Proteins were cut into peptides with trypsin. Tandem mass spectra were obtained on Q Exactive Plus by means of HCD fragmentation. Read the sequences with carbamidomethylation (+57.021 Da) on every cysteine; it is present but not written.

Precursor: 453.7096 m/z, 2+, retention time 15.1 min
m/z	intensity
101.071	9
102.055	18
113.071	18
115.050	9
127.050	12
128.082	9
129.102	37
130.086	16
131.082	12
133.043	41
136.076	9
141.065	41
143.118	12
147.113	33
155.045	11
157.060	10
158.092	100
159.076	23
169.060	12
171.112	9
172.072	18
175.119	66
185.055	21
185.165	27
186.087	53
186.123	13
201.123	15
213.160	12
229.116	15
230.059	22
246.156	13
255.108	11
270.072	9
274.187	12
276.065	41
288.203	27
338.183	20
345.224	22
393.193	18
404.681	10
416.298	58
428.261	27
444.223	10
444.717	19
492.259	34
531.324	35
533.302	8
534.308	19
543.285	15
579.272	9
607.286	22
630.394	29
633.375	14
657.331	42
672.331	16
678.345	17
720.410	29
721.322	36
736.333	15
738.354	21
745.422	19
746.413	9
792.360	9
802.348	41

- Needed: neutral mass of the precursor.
  From (m/z − 1.00728) × 2 we get 905.405 Da.

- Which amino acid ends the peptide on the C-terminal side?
  R, arginine.

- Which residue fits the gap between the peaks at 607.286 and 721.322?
  Observed 114.036, residue mass 114.043, matched to asparagine (N).

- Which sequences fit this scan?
  1) NANDM[+15.9949]AVR (confidence 99%)

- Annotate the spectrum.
  a2 (158.092) | y1 (175.119) | b2 (186.087) | y6-CH4SO (657.331) | y6 (721.322) | y4 (492.259) | y4-CH4SO (428.261) | y3 (345.224) | y5 (607.286) | y5-CH4SO (543.285) | y2 (274.187) | b2-NH3 (169.060) | y7 (792.360)

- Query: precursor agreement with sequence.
  The m/z calculates to 453.7085, so the error is +2.3 ppm.

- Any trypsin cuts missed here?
  The peptide contains none.

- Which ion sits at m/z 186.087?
  Peak at m/z 186.087, assigned b2: the first 2 residues (NA), charge 1+.

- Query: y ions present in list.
  y1, y2, y3, y4, y5, y6 and y7.